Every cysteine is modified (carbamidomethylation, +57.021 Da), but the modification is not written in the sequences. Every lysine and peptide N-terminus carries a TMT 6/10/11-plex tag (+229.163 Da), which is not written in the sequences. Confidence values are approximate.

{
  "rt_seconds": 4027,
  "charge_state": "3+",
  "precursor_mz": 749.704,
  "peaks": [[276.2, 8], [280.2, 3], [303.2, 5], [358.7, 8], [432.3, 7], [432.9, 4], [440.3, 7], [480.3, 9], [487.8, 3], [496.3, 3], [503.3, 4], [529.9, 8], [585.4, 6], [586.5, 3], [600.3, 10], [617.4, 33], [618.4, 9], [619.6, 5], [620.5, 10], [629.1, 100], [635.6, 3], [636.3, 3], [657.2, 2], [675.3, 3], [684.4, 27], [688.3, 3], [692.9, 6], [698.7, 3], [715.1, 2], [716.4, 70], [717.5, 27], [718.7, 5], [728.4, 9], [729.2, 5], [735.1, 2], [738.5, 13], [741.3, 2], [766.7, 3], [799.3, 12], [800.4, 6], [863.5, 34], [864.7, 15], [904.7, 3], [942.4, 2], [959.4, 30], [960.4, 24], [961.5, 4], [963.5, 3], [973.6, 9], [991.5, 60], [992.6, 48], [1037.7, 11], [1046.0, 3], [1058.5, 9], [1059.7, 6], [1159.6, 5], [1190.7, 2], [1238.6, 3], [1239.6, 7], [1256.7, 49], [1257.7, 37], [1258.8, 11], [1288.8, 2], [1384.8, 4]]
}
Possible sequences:
#1 TTANVFQPTVCAQCHQR - confident, 99%
Modifications: only the fixed ones; Monoisotopic mass: 2246.0887 Da; Intensity explained: 81%; Protein's organism: Paratrimastix pyriformis; Order not shown by the fragments: T1-T2, Q16-R17
Peak assignments:
- y2, 303.2
- b5^2, 358.7
- b2, 432.3
- y3, 440.3
- y7^2, 480.3
- b3, 503.3
- y8^2, 529.9
- y4, 600.3
- b4, 617.4
- b4 13C, 618.4
- y10^2, 629.1
- y11^2, 692.9
- b5, 716.4
- b5 13C, 717.5
- y5, 728.4
- y5 13C, 729.2
- y6, 799.3
- y6 13C, 800.4
- b6, 863.5
- b6 13C, 864.7
- b14^2, 904.7
- y7-17, 942.4
- y7, 959.4
- y7 13C, 960.4
- b7, 991.5
- b7 13C, 992.6
- y8, 1058.5
- y8 13C, 1059.7
- y9, 1159.6
- y10-18, 1238.6
- y10-17, 1239.6
- y10, 1256.7
- y10 13C, 1257.7
- b10, 1288.8
- y11, 1384.8

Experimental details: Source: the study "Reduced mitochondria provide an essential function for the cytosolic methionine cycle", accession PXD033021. Source species: Paratrimastix pyriformis. Sample conditions: material: cells; tmt channels: differential centrifugation subcellular fractions (LOPIT). Protease: trypsin. Acquired on Orbitrap Fusion with CID. Expect fragment mass errors of up to 0.5 m/z.